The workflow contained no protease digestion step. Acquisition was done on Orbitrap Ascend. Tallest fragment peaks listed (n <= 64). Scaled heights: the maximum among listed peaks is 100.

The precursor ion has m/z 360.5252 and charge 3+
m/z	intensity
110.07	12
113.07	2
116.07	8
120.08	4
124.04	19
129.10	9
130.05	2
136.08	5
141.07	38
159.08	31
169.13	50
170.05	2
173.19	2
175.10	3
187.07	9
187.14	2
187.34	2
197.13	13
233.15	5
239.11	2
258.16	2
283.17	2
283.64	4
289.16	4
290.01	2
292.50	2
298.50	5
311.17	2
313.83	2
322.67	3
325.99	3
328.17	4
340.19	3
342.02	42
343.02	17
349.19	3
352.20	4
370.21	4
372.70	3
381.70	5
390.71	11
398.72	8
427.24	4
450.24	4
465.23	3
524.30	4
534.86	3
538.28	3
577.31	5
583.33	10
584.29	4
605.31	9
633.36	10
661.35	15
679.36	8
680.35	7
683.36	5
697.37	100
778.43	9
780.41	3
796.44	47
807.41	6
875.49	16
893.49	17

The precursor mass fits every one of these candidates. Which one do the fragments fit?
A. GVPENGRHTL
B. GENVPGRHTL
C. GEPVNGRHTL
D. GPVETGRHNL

Choose C, GEPVNGRHTL.

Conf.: very high
Fragment annotation: 110.07 imm. H | 159.08 a2 | 169.13 int. PV-CO | 187.07 b2 | 197.13 int. PV | 233.15 y2 | 239.11 int. HT | 298.50 y8^3 | 311.17 int. PVN | 328.17 int. NGR | 340.19 y6-H2O^2 | 349.19 y6^2 | 352.20 y3-H2O | 370.21 y3 | 398.72 y7^2 | 427.24 int. VNGR | 465.23 int. NGRH | 524.30 int. PVNGR | 583.33 y5 | 661.35 int. PVNGRH | 679.36 y6-H2O | 680.35 y6-NH3 | 697.37 y6 | 778.43 y7-H2O | 796.44 y7 | 875.49 y8-H2O | 893.49 y8